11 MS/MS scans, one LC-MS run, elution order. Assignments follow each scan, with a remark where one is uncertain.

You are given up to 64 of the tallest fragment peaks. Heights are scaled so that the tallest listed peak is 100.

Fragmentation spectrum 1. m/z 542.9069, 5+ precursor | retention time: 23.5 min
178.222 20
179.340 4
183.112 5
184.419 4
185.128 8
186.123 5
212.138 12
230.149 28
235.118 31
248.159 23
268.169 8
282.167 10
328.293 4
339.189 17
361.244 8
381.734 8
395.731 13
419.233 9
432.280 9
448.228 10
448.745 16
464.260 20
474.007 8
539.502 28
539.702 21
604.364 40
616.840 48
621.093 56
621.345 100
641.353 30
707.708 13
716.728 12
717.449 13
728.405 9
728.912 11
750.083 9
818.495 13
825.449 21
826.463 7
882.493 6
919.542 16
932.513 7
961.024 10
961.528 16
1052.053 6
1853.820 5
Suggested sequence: TKPHVNIGTIGHVDHGKTTLTAAITK
Posterior probability: 99%
Matched peaks: 604.364 y(6) | 235.118 PH internal | 230.149 b(2) | 539.502 p-17^5 | 248.159 y(2) | 539.702 p-17^5 isotope | 825.449 y(16)^2 | 464.260 b(4) | 339.189 b(6)^2 | 961.528 y(19)^2 isotope | 919.542 y(9) | 717.449 y(7) | 395.731 b(7)^2 | 818.495 y(8) | 716.728 y(21)^3 | 212.138 b(2)-18 | 728.912 y(14)^2 isotope | 961.024 y(19)^2 | 282.167 b(5)^2 | 448.228 PHVN internal | 419.233 b(12)^3 | 728.405 y(14)^2 | 432.280 y(4) | 361.244 y(3) | 185.128 AI internal | 932.513 y(18)^2 | 186.123 GK internal

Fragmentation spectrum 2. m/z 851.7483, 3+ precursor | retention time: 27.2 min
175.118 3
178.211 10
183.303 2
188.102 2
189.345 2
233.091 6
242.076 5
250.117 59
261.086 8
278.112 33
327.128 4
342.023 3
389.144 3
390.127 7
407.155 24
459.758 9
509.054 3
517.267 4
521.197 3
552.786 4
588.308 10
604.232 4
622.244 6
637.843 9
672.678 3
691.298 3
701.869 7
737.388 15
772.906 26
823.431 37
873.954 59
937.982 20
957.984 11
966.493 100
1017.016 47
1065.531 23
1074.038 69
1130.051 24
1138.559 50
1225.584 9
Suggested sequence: NYENTGQTTAAQVAADRATTSNIR
Posterior probability: 99%
Matched peaks: 966.493 y(19)^2 | 1074.038 y(21)^2 | 250.117 a(2) | 873.954 y(17)^2 | 1138.559 y(22)^2 | 1017.016 y(20)^2 | 823.431 y(16)^2 | 278.112 b(2) | 772.906 y(15)^2 | 407.155 b(3) | 1130.051 y(22)-17^2 | 1065.531 y(21)-17^2 | 937.982 y(18)^2 | 737.388 y(14)^2 | 957.984 y(19)-17^2 | 588.308 y(11)^2 | 637.843 y(12)^2 | 459.758 y(8)^2 | 261.086 b(2)-17 | 701.869 y(13)^2 | 390.127 b(3)-17 | 622.244 b(5) | 552.786 y(10)^2 | 604.232 b(5)-18 | 517.267 y(9)^2 | 389.144 b(3)-18 | 521.197 b(4) | 175.118 y(1)

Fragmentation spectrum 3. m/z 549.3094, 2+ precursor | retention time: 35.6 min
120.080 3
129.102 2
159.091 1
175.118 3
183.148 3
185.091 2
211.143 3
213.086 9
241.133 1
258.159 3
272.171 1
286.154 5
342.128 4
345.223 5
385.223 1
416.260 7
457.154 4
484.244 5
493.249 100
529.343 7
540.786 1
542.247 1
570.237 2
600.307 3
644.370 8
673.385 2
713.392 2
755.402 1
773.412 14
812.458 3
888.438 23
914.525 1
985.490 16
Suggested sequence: WVVIGPNGAGK
Posterior probability: 90%
Matched peaks: 286.154 b(2) | 600.307 y(7) | 258.159 a(2) | 812.458 y(9) | 713.392 y(8) | 129.102 y(1)-18 | 385.223 b(3) | 159.091 imm(W)
Likely co-fragmented peptide: IPDEDLAGLR, 2+, precursor 549.79. Ions: 175.118 y(1) | 211.143 b(2) | 345.223 y(3) | 416.260 y(4) | 529.343 y(5) | 570.237 b(5) | 644.370 y(6) | 773.412 y(7) | 888.438 y(8) | 985.490 y(9)

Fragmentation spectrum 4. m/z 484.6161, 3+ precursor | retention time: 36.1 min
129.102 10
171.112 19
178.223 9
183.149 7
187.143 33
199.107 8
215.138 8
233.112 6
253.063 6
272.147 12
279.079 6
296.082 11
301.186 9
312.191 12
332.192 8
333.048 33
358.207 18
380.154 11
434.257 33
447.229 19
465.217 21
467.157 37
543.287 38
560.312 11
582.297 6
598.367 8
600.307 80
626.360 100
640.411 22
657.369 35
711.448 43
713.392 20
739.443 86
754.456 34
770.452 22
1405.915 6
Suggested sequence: RGEILGLIGPNGAGK
Posterior probability: 90%
Matched peaks: 626.360 b(6) | 739.443 b(7) | 600.307 y(7) | 711.448 a(7) | 543.287 y(6) | 713.392 y(8) | 171.112 LG internal | 272.147 y(6)^2 | 129.102 y(1)-18 | 598.367 a(6) | 332.192 y(4)

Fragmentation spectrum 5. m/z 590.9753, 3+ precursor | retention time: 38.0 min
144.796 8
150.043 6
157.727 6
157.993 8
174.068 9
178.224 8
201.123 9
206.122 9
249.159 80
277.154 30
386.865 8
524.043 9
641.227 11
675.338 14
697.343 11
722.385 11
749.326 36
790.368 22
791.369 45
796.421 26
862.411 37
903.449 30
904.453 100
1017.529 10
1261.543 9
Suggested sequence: DIKPENVLISDDGEVK
Posterior probability: 90%
Matched peaks: 862.411 y(8) | 749.326 y(7) | 796.421 b(7) | 697.343 b(6) | 201.123 a(2)

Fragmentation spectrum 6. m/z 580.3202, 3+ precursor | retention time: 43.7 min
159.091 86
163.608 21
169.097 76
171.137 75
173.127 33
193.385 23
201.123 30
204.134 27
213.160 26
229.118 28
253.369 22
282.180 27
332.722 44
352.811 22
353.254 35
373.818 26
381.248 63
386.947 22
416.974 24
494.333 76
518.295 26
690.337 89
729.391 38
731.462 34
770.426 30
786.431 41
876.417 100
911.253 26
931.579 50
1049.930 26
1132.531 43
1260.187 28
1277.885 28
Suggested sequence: PAIVLIGAQWGDEGKGK
Posterior probability: 99%
Matched peaks: 876.417 y(8) | 690.337 y(7) | 159.091 imm(W) | 494.333 b(5) | 169.097 b(2) | 381.248 b(4) | 1132.531 y(11) | 729.391 y(14)^2 | 353.254 a(4) | 204.134 y(2) | 282.180 b(3) | 518.295 y(5) | 213.160 IV internal

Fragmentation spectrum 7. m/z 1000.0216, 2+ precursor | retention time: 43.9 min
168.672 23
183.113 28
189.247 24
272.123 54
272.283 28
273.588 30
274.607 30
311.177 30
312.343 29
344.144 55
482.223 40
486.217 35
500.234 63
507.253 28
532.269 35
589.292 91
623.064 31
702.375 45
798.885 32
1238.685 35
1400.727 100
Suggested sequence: GVDLDVPAGTTTAVIGPSGSGK
Posterior probability: 90%
Matched peaks: 1400.727 y(16) | 589.292 y(7) | 500.234 b(5) | 344.144 DLD internal | 272.123 b(3) | 702.375 y(8) | 482.223 b(5)-18 | 532.269 y(6)

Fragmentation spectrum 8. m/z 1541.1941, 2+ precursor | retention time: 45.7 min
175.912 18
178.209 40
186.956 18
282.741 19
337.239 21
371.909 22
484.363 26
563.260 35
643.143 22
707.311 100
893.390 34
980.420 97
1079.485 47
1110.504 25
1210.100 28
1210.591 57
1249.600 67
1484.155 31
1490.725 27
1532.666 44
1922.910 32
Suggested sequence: DSC(+57.02)QGDSGGPVVC(+57.02)SGKLQGIVSWGSGC(+57.02)AQK
Posterior probability: 90%
Matched peaks: 707.311 y(7) | 980.420 y(9) | 1249.600 y(12) | 1210.591 y(24)^2 isotope | 1079.485 y(10) | 1532.666 p-17^2 | 563.260 y(5) | 893.390 y(8) | 1922.910 y(18) | 1210.100 y(24)^2 | 1490.725 y(14)

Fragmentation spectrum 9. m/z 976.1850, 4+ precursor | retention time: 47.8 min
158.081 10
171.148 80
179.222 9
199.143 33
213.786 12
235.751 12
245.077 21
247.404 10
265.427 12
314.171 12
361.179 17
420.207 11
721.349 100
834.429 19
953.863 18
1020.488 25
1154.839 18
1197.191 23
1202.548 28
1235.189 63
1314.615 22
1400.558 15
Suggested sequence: VVDEDEDEDDIPKPDASRDTDAPDELDALPGFEGSK
Posterior probability: 60%
Matched peaks: 721.349 y(7) | 171.148 a(2) | 1235.189 y(34)^3 | 199.143 b(2) | 1020.488 y(10) | 1314.615 y(25)^2 | 245.077 DE internal | 834.429 y(8) | 361.179 y(7)^2 | 314.171 b(3) | 420.207 y(4)

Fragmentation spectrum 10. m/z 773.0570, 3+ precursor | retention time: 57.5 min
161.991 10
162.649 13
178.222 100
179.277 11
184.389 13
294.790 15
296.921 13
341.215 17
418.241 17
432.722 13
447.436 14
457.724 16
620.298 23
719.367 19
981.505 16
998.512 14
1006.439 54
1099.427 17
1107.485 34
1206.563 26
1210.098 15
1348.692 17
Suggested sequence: QLVGDGLVDTIVTGDDVSDTAAR
Posterior probability: 90%
Matched peaks: 1006.439 y(10) | 1107.485 y(11) | 1206.563 y(12) | 620.298 y(6) | 719.367 y(7) | 418.241 y(4) | 341.215 b(3) | 998.512 b(10)

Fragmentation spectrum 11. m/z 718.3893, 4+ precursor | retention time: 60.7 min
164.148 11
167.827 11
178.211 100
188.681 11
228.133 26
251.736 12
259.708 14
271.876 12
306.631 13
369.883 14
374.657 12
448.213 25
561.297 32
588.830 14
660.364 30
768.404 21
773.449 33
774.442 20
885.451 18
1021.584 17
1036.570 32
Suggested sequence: INIKPQVDQWIFDDGKSIIVLSEGR
Posterior probability: 90%
Matched peaks: 773.449 y(7) | 1036.570 b(9) | 561.297 y(5) | 660.364 y(6) | 228.133 b(2) | 448.213 y(4) | 768.404 y(14)^2 | 885.451 b(15)^2

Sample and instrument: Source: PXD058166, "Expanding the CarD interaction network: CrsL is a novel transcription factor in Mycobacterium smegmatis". The analysed material came from Mycolicibacterium smegmatis. Recorded for this sample: material: cells; genotype: wild type (untagged); time: stationary phase (24 h); medium: Middlebrook 7H9 with 0.2% glycerol and 0.05% Tween 80; extract: anti-FLAG immunoprecipitation eluate. The peptides come from proteins digested with trypsin. Mass spectrometer Orbitrap Fusion Lumos, fragmentation HCD.